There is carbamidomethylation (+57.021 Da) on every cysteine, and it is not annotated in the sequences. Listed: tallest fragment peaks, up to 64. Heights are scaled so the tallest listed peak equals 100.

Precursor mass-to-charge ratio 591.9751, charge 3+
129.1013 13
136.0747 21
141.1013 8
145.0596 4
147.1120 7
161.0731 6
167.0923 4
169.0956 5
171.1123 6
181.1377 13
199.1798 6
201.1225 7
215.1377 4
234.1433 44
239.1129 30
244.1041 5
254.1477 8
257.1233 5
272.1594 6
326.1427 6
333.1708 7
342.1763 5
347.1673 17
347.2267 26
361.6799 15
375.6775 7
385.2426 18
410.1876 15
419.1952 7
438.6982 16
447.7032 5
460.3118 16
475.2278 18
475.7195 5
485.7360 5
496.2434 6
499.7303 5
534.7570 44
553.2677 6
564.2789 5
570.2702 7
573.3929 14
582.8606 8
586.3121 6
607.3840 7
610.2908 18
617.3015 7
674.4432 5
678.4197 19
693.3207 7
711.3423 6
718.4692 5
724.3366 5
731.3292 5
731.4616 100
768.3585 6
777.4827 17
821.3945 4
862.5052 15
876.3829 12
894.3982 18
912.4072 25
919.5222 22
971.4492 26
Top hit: THSLGGGTGSGMGTLLLSK, 0.50; or THSLGGGTGSGMGTLLISK, 0.50
Assigned peaks (best match): [(129.1013, "y(1)-H2O"), (145.0596, "internal-GS"), (147.1120, "y(1)"), (171.1123, "internal-LG"), (201.1225, "internal-SL"), (215.1377, "internal-TL"), (234.1433, "y(2)"), (239.1129, "b(2)"), (254.1477, "internal-GTL-H2O"), (272.1594, "internal-GTL"), (326.1427, "b(3)"), (347.1673, "b(8)-H2O++"), (347.2267, "y(3)"), (375.6775, "b(9)-H2O++"), (385.2426, "internal-GTLL"), (419.1952, "b(10)-H2O++"), (447.7032, "b(11)-H2O++"), (460.3118, "y(4)"), (496.2434, "b(5)"), (553.2677, "b(6)"), (573.3929, "y(5)"), (610.2908, "b(7)"), (674.4432, "y(6)"), (693.3207, "b(8)-H2O"), (711.3423, "b(8)"), (731.4616, "y(7)"), (768.3585, "b(9)"), (862.5052, "y(8)"), (894.3982, "b(11)-H2O"), (912.4072, "b(11)"), (919.5222, "y(9)")]

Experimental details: This sample is of Homo sapiens origin. Sample conditions: strain: HCA2-hTert; material: primary fibroblasts; genotype: wild type; treatment: heavy SILAC labeling (13C6 Arg, 13C6 Lys); time: 4 days of labeling; medium: SILAC MEM with 15% dialyzed FBS; setting: confluent quiescent culture; fraction: 6. Peptide fragmentation: HCD.